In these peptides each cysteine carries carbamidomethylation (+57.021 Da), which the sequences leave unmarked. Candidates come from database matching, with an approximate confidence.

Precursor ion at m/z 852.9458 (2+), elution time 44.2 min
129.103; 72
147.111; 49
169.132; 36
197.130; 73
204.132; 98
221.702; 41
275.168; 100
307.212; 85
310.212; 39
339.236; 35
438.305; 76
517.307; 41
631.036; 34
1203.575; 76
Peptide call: KPVITESSM[Oxidation]AQLEAGK [90%]
Modifications: oxidation on M9; Calculated monoisotopic mass: 1703.8764 Da; Precursor mass error: +0.4 ppm; Explained intensity: 66%; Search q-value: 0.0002; From protein: Large ribosomal subunit protein uL23 (rplW, Q97SV3); Measured neutral mass: 1703.877 Da
Peak assignments: y1 (147.11) | y2 (204.13) | y3 (275.17) | y5 (517.31) | b4 (438.31) | y12-CH4SO (1203.58) | b3-H2O (307.21) | internal PVI (310.21)

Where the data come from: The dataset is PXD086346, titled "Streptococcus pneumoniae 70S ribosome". Organism of origin: Streptococcus pneumoniae TIGR4. Recorded for this sample: strain: TIGR4; material: purified 70S ribosome; extract: in-gel trypsin digest, three gel slices. The digesting enzyme was trypsin. These spectra were measured on Q Exactive HF.